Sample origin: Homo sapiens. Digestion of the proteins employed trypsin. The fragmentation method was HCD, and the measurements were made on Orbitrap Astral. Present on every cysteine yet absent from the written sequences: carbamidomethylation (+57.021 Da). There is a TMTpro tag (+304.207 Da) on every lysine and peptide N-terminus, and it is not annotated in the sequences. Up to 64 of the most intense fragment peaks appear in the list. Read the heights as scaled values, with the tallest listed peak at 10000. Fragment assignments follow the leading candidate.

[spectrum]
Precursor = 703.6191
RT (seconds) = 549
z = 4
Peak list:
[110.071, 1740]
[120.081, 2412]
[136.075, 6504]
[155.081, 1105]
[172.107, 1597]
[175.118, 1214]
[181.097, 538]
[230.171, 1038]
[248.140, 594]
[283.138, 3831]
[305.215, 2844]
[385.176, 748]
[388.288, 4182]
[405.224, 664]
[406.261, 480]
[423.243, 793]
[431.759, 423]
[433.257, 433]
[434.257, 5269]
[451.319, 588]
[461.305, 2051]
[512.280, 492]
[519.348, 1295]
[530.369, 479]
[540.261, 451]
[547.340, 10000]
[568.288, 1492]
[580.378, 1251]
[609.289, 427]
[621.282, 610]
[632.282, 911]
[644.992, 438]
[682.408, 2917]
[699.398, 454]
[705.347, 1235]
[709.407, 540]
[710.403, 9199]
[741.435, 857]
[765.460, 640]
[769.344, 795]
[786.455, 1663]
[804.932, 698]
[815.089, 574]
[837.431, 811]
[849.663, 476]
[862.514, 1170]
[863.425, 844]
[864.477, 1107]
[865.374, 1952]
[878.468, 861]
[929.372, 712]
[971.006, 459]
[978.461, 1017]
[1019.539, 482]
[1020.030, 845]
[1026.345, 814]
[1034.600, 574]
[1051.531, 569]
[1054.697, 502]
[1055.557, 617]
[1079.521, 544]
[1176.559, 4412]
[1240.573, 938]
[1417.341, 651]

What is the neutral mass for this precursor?
The expression (m/z − 1.00728) × 4 evaluates to 2810.447 Da.

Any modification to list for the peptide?
Yes - oxidation on M16.

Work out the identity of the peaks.
- imm. H, 110.071
- imm. F, 120.081
- imm. Y, 136.075
- internal-PG, 155.081
- y1, 175.118
- internal-PGQ, 283.138
- cleaved tag, 305.215
- y5²⁺, 385.176
- y3-CH4SO, 405.224
- a1, 406.261
- b1, 434.257
- a2, 519.348
- b2, 547.340
- y4-CH4SO, 568.288
- internal-FK, 580.378
- y4, 632.282
- a3, 682.408
- y5-CH4SO, 705.347
- b3, 710.403
- internal-GQFK, 765.460
- y5, 769.344
- b8²⁺, 786.455
- internal-PGQFK, 862.514
- b5, 864.477
- y6-CH4SO, 865.374
- y6, 929.372
- y7-CH4SO, 978.461
- y14-CH4SO²⁺, 1019.539
- y14²⁺, 1051.531
- y9-CH4SO, 1176.559
- y9, 1240.573

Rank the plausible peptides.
{"ELYPGQFKPTICHYFM(ox)R": "99%"}